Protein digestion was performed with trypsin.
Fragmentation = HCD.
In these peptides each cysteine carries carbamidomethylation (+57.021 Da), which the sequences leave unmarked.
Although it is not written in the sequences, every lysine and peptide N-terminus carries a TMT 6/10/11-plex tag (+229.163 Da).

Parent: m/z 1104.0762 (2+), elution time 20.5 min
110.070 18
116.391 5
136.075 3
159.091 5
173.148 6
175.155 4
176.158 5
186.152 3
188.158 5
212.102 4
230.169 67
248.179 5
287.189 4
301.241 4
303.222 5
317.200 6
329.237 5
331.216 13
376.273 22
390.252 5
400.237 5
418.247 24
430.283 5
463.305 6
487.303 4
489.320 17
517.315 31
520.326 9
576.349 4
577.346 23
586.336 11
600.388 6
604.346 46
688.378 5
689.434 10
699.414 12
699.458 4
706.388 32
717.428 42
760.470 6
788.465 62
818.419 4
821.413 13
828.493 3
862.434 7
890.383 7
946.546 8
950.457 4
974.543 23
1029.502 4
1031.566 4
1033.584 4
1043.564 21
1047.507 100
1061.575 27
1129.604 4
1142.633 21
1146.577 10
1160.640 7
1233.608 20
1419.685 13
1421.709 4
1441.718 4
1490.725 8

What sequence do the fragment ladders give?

The precursor ion (m/z 1104.0762, charge 2+) has a neutral mass of 2206.138 Da.

y ions, from the C-terminus, starting at water plus a proton (19.018):
y1 376.273: +357.255 = K(+229.16)
y2 463.305: +87.032 = S
y3 520.326: +57.021 = G
y4 577.346: +57.020 = G
y5 706.388: +129.042 = E
y6 821.413: +115.025 = D
y7 950.457: +129.044 = E
y8 1047.507: +97.050 = P
y9 1146.577: +99.070 = V
y10 1233.608: +87.031 = S
y11 1419.685: +186.077 = W
y12 1490.725: +71.040 = A
Taking the last y ion from MH+ leaves 716.42 = a gap, left open

b series read N-terminus first; origin at a proton (1.007):
b1 331.216: +330.209 = T with the terminal +229.16
b2 418.247: +87.031 = S
b3 517.315: +99.068 = V
b4 604.346: +87.031 = S
b5 717.428: +113.082 = L/I
b6 788.465: +71.037 = A
b7 974.543: +186.078 = W
b8 1061.575: +87.032 = S
b9 1160.640: +99.065 = V

Answer: the peptide is TSVSLAWSVPEDEGGSK, with calculated mass 2206.152 Da. Telling L from I takes more than these masses.

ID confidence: 99%
Annotation: 376.273 y1, 463.305 y2, 520.326 y3, 577.346 y4, 706.388 y5, 821.413 y6, 950.457 y7, 1047.507 y8, 1146.577 y9, 1233.608 y10, 1419.685 y11, 1490.725 y12, 331.216 b1, 418.247 b2, 517.315 b3, 604.346 b4, 717.428 b5, 788.465 b6, 974.543 b7, 1061.575 b8, 1160.640 b9, 688.378 y5-H2O, 1029.502 y8-H2O, 400.237 b2-H2O, 586.336 b4-H2O, 699.414 b5-H2O, 1043.564 b8-H2O, 1142.633 b9-H2O, 303.222 a1, 390.252 a2, 489.320 a3, 576.349 a4, 689.434 a5, 760.470 a6, 946.546 a7, 1033.584 a8, 159.091 Imm-W, 230.169 cleaved tag